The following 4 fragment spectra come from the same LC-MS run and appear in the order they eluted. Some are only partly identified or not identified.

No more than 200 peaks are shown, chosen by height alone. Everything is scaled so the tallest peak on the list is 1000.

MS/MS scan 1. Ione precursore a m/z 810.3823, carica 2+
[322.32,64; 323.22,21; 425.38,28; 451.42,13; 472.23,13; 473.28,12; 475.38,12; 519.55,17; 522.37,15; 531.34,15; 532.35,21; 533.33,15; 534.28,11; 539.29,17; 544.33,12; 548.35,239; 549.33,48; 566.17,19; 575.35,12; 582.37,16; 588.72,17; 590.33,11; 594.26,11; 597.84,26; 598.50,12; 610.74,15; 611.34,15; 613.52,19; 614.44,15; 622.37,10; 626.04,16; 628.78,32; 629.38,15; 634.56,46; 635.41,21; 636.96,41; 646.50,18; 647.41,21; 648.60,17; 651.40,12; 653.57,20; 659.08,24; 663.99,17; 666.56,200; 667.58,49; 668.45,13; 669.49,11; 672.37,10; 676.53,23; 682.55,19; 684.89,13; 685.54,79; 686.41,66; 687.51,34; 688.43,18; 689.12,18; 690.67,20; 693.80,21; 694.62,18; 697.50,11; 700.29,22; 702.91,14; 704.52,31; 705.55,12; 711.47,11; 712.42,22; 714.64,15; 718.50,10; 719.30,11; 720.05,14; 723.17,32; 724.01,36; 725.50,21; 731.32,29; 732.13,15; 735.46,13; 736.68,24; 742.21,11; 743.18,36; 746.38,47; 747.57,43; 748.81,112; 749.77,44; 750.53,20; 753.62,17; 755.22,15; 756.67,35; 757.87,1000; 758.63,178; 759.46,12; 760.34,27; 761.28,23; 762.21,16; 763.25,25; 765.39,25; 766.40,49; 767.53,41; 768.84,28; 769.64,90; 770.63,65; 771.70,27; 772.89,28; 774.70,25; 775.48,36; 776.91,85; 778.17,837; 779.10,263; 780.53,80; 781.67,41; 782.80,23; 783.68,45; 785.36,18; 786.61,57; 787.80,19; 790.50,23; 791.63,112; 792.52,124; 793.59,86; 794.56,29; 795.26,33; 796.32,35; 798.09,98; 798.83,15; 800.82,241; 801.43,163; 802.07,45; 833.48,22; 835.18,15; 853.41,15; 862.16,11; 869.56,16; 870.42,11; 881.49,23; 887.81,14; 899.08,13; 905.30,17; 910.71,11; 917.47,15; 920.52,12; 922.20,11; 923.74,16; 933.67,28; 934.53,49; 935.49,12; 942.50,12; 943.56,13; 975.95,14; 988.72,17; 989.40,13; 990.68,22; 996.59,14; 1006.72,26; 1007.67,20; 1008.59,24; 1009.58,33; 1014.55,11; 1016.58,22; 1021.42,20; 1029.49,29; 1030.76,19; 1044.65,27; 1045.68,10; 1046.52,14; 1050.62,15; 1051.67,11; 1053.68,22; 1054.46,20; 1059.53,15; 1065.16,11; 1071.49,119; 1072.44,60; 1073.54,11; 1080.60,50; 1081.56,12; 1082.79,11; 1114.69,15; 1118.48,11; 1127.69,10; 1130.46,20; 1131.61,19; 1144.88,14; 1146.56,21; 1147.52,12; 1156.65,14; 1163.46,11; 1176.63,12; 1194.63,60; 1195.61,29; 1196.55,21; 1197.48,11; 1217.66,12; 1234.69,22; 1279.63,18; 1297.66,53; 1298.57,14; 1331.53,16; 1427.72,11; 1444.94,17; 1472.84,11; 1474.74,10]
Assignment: SSIHNFM[+15.9949]THPEFR as its M+1 isotope, probability 99%
Source protein: Plasma membrane calcium-transporting ATPase 1 (Atp2b1, G5E829) | Protein positions: 1139-1151 | Protein's organism: Mus musculus | Measured neutral mass: 1618.750 Da (M+1 peak) | Residues whose order the peaks leave open: S1-I3, P10-E11, F12-R13
Annotation: 322.32 y2 | 548.35 y4 | 685.54 y5 | 1080.60 y8 | 1194.63 y9 | 666.56 y10^2+ | 425.38 b4 | 686.41 b6 | 833.48 b7 | 934.53 b8 | 1071.49 b9 | 1297.66 b11 | 800.82 prec-H2O^2+ | 549.33 y4 isotope | 687.51 b6 isotope | 935.49 b8 isotope | 1072.44 b9 isotope | 1081.56 y8 isotope | 1195.61 y9 isotope | 1298.57 b11 isotope

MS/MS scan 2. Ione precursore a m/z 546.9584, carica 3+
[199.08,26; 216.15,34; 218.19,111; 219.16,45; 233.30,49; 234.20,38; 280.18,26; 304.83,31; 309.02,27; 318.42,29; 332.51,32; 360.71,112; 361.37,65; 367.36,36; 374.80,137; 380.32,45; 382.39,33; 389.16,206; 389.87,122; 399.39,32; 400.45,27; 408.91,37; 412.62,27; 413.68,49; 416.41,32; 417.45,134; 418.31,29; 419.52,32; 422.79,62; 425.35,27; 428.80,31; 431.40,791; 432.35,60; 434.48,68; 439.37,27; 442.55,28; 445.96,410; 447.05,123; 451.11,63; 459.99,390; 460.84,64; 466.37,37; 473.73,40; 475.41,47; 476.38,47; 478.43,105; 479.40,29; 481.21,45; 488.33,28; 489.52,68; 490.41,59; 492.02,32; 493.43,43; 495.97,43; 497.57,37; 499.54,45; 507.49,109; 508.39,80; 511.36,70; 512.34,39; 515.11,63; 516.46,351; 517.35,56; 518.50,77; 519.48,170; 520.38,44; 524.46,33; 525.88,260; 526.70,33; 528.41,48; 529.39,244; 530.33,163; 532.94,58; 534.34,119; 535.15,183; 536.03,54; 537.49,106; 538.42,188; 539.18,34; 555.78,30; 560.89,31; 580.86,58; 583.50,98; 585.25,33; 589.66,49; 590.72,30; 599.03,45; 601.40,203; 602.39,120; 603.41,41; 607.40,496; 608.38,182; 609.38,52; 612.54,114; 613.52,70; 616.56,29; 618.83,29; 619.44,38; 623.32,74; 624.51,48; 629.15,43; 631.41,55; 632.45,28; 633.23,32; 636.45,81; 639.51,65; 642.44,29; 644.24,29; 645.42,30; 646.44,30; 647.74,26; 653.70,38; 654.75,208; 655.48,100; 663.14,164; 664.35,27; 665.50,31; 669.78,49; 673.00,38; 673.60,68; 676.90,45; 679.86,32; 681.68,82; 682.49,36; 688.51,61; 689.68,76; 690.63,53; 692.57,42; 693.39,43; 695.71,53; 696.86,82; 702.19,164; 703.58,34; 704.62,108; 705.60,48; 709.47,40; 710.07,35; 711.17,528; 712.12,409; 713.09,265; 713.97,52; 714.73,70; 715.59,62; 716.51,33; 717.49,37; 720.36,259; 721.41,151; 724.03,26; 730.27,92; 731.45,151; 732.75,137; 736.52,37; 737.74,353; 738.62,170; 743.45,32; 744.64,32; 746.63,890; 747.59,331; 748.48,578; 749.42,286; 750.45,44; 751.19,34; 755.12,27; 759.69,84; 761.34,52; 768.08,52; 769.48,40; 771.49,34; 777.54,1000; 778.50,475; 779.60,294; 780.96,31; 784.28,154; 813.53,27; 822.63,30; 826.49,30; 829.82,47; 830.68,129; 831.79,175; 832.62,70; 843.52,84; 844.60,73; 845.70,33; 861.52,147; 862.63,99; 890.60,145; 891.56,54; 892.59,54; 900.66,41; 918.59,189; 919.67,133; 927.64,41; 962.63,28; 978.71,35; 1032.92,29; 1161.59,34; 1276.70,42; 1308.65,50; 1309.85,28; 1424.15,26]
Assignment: TNSVQAFLGLEM[+15.9949]LAK as its M+1 isotope, probability 99%
Source protein: Synaptojanin-1 (Synj1, Q8CHC4) | Protein positions: 390-404 | Protein's organism: Mus musculus | Measured neutral mass: 1637.853 Da (M+1 peak) | Residues whose order the peaks leave open: T1-N2, S3-A6
Annotation: 218.19 y2 | 478.43 y4 | 607.40 y5 | 720.36 y6 | 777.54 y7 | 389.16 y7^2+ | 890.60 y8 | 445.96 y8^2+ | 519.48 y9^2+ | 216.15 b2 | 601.40 b6 | 748.48 b7 | 374.80 b7^2+ | 861.52 b8 | 431.40 b8^2+ | 918.59 b9 | 459.99 b9^2+ | 516.46 b10^2+ | 654.75 b12^2+ | 711.17 b13^2+ | 746.63 b14^2+ | 731.45 b7-NH3 | 843.52 b8-H2O | 507.49 b10-H2O^2+ | 702.19 b13-H2O^2+ | 737.74 b14-H2O^2+ | 479.40 y4 isotope | 608.38 y5 isotope | 721.41 y6 isotope | 749.42 b7 isotope | 778.50 y7 isotope | 862.63 b8 isotope | 891.56 y8 isotope | 919.67 b9 isotope

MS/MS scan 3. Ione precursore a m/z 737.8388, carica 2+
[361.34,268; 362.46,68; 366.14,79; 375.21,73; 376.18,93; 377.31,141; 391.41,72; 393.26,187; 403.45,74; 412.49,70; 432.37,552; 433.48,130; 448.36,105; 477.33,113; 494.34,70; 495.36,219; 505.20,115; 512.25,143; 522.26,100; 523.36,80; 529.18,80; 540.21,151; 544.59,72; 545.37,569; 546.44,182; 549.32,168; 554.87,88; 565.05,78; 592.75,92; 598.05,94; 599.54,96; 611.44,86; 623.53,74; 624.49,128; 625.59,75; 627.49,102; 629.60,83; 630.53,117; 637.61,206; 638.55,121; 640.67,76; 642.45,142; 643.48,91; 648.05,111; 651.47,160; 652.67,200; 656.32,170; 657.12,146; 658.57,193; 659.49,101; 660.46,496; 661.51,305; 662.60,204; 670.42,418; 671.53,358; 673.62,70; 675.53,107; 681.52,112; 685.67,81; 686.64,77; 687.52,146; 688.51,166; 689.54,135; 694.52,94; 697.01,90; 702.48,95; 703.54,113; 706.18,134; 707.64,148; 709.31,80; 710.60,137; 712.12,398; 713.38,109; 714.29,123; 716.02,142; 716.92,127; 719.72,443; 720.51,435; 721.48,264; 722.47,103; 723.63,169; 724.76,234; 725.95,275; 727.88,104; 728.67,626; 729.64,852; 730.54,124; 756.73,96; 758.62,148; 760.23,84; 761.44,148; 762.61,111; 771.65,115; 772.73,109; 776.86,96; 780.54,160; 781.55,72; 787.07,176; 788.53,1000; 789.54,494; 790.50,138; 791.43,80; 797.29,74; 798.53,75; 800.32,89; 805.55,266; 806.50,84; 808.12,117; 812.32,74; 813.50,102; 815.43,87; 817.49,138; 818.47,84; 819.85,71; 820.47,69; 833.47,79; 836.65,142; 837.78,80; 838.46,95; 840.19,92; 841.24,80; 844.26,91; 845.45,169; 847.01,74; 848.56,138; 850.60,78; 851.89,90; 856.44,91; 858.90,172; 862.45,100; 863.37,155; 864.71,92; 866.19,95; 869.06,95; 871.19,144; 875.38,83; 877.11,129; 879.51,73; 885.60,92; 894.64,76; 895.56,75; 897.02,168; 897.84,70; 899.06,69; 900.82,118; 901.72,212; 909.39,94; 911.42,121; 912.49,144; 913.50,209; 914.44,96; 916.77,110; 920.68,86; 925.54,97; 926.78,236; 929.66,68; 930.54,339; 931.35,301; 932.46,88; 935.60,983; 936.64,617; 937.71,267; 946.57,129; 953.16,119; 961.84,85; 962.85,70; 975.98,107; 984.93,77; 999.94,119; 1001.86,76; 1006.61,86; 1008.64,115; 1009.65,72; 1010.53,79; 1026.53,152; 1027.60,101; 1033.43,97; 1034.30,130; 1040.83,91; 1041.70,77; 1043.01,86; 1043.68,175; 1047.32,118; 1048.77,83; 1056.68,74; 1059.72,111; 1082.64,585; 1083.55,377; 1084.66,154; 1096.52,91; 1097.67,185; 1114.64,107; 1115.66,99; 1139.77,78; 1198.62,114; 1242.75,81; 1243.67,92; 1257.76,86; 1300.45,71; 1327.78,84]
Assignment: YN[+0.9840]NFFQDLAWR, probability 50%; else YNN[+0.9840]FFQDLAWR, probability 45%
Source protein: Phosphofurin acidic cluster sorting protein 2 (Pacs2, Q3V3Q7) | Protein positions: 576-586 | Protein's organism: Mus musculus | Measured neutral mass: 1473.663 Da
Annotation for the first candidate: 361.34 y2 | 432.37 y3 | 545.37 y4 | 660.46 y5 | 788.53 y6 | 935.60 y7 | 1082.64 y8 | 393.26 b3 | 815.43 b6 | 930.54 b7 | 1114.64 b9 | 375.21 b3-H2O | 376.18 b3-NH3 | 522.26 b4-H2O | 912.49 b7-H2O | 1026.53 b8-NH3 | 728.67 prec-H2O^2+ | 362.46 y2 isotope | 433.48 y3 isotope | 546.44 y4 isotope | 789.54 y6 isotope | 936.64 y7 isotope | 1027.60 b8-NH3 isotope | 1083.55 y8 isotope

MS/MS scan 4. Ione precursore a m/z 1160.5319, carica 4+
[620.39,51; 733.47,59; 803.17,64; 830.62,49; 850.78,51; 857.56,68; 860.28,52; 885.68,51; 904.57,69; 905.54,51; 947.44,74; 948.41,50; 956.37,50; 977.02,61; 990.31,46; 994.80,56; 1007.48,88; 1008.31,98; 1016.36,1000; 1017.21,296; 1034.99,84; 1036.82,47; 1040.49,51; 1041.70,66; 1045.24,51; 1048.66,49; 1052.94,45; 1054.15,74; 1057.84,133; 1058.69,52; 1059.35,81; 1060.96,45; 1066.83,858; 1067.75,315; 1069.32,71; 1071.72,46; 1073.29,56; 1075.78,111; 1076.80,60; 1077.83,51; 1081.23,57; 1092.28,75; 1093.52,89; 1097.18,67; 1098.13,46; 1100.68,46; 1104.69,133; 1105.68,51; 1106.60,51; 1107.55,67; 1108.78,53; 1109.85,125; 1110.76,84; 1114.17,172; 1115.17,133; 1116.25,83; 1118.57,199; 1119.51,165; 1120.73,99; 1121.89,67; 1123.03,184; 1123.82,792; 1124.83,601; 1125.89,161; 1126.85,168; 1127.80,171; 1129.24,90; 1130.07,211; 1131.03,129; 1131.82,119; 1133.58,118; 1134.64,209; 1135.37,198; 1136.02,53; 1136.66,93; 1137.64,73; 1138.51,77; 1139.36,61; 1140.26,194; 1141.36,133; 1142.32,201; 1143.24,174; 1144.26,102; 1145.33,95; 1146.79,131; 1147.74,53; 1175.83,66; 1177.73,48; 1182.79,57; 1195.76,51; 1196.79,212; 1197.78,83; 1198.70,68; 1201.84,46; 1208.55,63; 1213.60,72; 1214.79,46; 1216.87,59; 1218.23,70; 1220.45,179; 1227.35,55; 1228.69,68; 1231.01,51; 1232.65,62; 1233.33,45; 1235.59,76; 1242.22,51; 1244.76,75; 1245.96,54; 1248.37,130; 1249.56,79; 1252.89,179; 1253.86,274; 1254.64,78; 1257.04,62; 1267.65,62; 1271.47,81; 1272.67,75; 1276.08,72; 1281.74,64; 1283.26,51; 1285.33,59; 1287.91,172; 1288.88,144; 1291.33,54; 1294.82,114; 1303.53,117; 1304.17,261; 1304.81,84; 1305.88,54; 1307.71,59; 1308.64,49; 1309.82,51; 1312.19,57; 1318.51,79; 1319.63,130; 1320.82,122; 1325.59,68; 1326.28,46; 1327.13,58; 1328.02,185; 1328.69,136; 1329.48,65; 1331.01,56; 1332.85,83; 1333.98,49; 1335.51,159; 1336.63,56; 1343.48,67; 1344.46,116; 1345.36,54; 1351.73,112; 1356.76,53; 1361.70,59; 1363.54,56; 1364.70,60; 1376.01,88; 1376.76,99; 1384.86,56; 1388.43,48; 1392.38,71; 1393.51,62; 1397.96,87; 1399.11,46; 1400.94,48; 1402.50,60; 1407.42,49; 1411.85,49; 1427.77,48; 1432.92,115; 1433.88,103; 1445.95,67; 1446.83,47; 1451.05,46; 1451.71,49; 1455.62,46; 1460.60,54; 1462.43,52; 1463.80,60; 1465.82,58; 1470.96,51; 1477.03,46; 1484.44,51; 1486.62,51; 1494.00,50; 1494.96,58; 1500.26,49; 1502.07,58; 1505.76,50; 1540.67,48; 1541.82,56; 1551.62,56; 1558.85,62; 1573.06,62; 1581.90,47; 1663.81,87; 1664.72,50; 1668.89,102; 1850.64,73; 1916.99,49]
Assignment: VEAIDGDC[+57.0215]SPQYSQIC[+57.0215]YYEILTPNTPFLIDNDGNIENTEK as its M+3 isotope, probability 40%; else VEAIDGDC[+57.0215]SPQYSQIC[+57.0215]YYEILTPN[+0.9840]TPFLIDNDGNIENTEK as its M+2 isotope, probability 25%; else VEAIDGDC[+57.0215]SPQYSQIC[+57.0215]YYEILTPNTPFLIDN[+0.9840]DGNIENTEK as its M+2 isotope, probability 10%; else anything else, probability 25%
Measured neutral mass: 4638.098 Da (M+3 peak)
Annotation for the first candidate: 620.39 y5 | 733.47 y6 | 1133.58 y10 | 1248.37 y11 | 1361.70 y12 | 1066.83 y19^2+ | 1123.03 y20^2+ | 947.44 b9 | 1335.51 b12 | 1663.81 b15 | 1196.79 b20^2+ | 1303.53 b22^2+ | 1016.36 y18^2+ or a10 | 948.41 b9 isotope | 1249.56 y11 isotope | 1336.63 b12 isotope | 1664.72 b15 isotope

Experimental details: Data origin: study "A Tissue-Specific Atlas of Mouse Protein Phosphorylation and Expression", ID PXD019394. Derived from Mus musculus. Tissue protein extracts separated by SDS-PAGE (65 µg), gel slices digested in-gel with trypsin; phosphopeptides enriched by SCX fractionation and IMAC; LC-MS/MS on LTQ-Velos-Orbitrap. Sample conditions: run type: fraction series; material: brain; extract: whole proteome, in-gel tryptic digest; fraction: 4. Peptides were produced with trypsin as the protease. Frag. method: CID. Fragments were measured at unit resolution, so match them within 0.5 m/z.